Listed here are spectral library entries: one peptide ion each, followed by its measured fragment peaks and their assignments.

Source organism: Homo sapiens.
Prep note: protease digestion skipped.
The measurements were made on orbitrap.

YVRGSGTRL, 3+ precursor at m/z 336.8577
70.06 = 17
72.08 = 5 (immonium V)
84.08 = 2
86.10 = 6 (immonium L/I)
91.05 = 3
112.09 = 2 (immonium R-NH3)
113.07 = 1
115.09 = 2
119.05 = 8
120.08 = 3
129.10 = 3
132.10 = 2 (y1)
136.08 = 65 (immonium Y)
147.04 = 8
163.10 = 2
198.13 = 2
199.11 = 3
211.14 = 1
235.14 = 5 (a2)
239.15 = 3
254.16 = 8
263.11 = 17
271.18 = 1 (y2-NH3)
282.15 = 1 (b5++)
288.20 = 1 (y2)
308.66 = 2
316.81 = 3
319.02 = 1
323.21 = 2
325.20 = 4
351.21 = 1
354.83 = 2
355.04 = 2
365.20 = 2 (y7-NH3++)
389.25 = 2 (y3)
394.26 = 9
408.23 = 2
410.72 = 2
420.26 = 5
446.27 = 6 (y4)
453.70 = 3
468.25 = 1
477.24 = 1
488.25 = 3
590.32 = 6 (y6)
633.34 = 12
673.41 = 4
683.36 = 2
714.40 = 5
732.41 = 49
746.43 = 24 (y7)
827.48 = 8 (y8-H2O)
845.50 = 100 (y8)
936.52 = 9
965.43 = 19
Est. probability: 0.99

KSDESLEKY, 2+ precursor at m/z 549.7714
84.04 = 1 (immonium E-H2O)
84.08 = 52 (immonium K-NH3)
86.10 = 6 (immonium L/I)
101.11 = 4 (a1)
102.06 = 3 (immonium E)
110.07 = 3
120.08 = 2
129.10 = 100
136.08 = 11 (immonium Y)
165.05 = 5
171.11 = 1
182.08 = 12 (y1)
195.11 = 1
201.12 = 2
216.13 = 1 (b2)
220.23 = 3
222.12 = 1
240.13 = 19
258.14 = 3
293.15 = 3 (y2-NH3)
310.18 = 14 (y2)
312.15 = 1 (internal-ESL-H2O)
314.10 = 1 (internal-SDE-H2O)
330.17 = 1 (internal-ESL)
331.16 = 2 (b3)
332.11 = 1 (internal-SDE)
401.13 = 2
421.21 = 1 (y3-H2O)
439.22 = 3 (y3)
460.21 = 2 (b4)
476.73 = 1
512.20 = 1
514.21 = 2
529.22 = 2 (b5-H2O)
547.23 = 2 (b5)
632.32 = 4 (a6)
639.34 = 2 (y5)
642.30 = 2 (b6-H2O)
643.28 = 1
655.35 = 2
660.31 = 7 (b6)
761.37 = 2 (a7)
768.37 = 1 (y6)
771.35 = 6 (b7-H2O)
772.34 = 2 (b7-NH3)
789.36 = 24 (b7)
807.36 = 1
883.40 = 3 (y7)
917.44 = 4 (b8)
935.47 = 6
953.42 = 1 (y8-NH3)
970.44 = 17 (y8)
1081.50 = 12
1098.52 = 34 (prec)
Est. probability: 0.99